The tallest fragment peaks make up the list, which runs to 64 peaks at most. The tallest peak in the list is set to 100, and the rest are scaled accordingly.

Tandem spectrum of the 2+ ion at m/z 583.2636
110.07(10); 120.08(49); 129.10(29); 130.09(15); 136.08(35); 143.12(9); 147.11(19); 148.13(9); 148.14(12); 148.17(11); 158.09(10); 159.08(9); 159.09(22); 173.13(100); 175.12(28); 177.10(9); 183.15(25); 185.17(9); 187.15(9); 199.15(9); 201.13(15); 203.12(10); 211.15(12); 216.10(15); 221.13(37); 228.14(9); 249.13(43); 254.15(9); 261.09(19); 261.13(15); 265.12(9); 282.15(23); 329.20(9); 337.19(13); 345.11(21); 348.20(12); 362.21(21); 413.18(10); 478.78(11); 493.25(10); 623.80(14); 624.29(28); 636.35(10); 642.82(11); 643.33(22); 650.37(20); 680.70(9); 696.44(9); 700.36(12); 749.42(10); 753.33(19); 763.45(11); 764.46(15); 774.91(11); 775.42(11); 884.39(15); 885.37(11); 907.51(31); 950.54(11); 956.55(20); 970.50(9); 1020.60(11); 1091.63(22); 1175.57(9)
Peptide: (pyro)-QAVMEMMSQK
Match probability: 0.90
Mods: cyclisation to pyroglutamate on the N-terminus
Monoisotopic mass: 1164.4977 Da
Mass error: +12.8 ppm
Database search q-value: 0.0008
Taxon: Homo sapiens
Neutral mass: 1164.513 Da
Stretches of unproven order: Q1-V3, S8-Q9
Assigned peaks: {"129.10": "y1-H2O", "130.09": "y1-NH3", "147.11": "y1", "254.15": "a3", "265.12": "b3-NH3", "282.15": "b3", "362.21": "y3", "413.18": "b4", "493.25": "y4", "624.29": "y5", "753.33": "y6", "884.39": "y7"}

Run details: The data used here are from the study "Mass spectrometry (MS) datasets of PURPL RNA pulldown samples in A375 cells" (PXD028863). The sample was obtained from Homo sapiens. Sample conditions: strain: A375; material: cell lysate; treatment: RNA pulldown bait PURPL RNA; extract: RNA pulldown, in-gel trypsin digest. Peptides were produced with trypsin as the protease. Instrument = Orbitrap Fusion; fragmentation = HCD.